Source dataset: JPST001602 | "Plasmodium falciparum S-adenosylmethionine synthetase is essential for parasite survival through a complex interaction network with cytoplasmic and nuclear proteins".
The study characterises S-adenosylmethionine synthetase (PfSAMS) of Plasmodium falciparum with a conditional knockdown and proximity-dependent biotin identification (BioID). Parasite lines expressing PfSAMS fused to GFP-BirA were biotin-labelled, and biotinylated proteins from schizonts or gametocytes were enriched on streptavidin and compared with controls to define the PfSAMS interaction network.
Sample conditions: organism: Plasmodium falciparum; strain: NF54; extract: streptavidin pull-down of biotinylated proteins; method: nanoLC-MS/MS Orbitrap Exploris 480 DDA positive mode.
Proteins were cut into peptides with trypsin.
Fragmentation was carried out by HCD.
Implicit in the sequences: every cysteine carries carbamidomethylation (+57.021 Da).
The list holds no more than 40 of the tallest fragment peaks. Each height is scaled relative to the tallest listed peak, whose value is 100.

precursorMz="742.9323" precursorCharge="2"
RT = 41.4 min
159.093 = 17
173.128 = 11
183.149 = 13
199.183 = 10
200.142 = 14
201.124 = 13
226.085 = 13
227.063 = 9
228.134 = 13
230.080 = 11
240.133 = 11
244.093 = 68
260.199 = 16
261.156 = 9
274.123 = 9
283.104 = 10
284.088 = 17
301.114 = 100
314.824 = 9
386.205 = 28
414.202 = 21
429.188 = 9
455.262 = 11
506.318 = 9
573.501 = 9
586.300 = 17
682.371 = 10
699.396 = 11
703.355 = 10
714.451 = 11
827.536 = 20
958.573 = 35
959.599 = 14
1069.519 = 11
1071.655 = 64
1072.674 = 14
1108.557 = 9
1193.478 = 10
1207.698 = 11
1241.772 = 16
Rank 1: DQGIIMLNNIILK
Assignment confidence: 0.99
Modified residues: none | Monoisotopic mass: 1483.8432 Da | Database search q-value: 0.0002
Annotation:
226.085 → b2-H2O
227.063 → b2-NH3
228.134 → internal LN
244.093 → b2
260.199 → y2
283.104 → b3-H2O
284.088 → b3-NH3
301.114 → b3
386.205 → a4
414.202 → b4
455.262 → internal LNNI
714.451 → y6
827.536 → y7
958.573 → y8
1071.655 → y9
1241.772 → y11